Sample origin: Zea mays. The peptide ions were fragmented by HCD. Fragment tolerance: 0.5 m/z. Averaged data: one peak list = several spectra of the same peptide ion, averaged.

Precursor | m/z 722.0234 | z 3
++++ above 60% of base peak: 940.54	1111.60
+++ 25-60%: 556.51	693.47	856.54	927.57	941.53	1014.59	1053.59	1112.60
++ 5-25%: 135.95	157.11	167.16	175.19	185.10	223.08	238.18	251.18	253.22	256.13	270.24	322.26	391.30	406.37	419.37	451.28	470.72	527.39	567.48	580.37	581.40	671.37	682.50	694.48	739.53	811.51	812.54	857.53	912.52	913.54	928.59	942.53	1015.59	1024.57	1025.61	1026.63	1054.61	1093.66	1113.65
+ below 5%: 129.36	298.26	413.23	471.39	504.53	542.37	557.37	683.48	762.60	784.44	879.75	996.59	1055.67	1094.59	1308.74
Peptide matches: {"LRPAEDEELPSAYIEEFR": "99%"}
Modified residues: none
Matched intensity: 79%
Cleavages seen: 14 of 17
Order taken from the database: L1-R2, P3-E5
Fragment annotation: [(135.95, "b2(2+)"), (157.11, "y1-H2O"), (175.19, "y1"), (253.22, "b2-NH3"), (270.24, "b2"), (322.26, "y2"), (406.37, "b7(2+)"), (451.28, "y3"), (470.72, "b8(2+)"), (527.39, "b9(2+)"), (556.51, "y9(2+)"), (567.48, "b5"), (580.37, "y4"), (581.40, "y4 iso1"), (682.50, "b6"), (683.48, "b6 iso1"), (693.47, "y5"), (694.48, "y5 iso1"), (811.51, "b7"), (812.54, "b7 iso1"), (856.54, "y6"), (912.52, "a8"), (927.57, "y7"), (928.59, "y7 iso1"), (940.54, "b8"), (941.53, "b8 iso1"), (996.59, "y8-H2O"), (1014.59, "y8"), (1015.59, "y8 iso1"), (1053.59, "b9"), (1054.61, "b9 iso1"), (1093.66, "y9-H2O"), (1111.60, "y9"), (1112.60, "y9 iso1"), (1308.74, "b12")]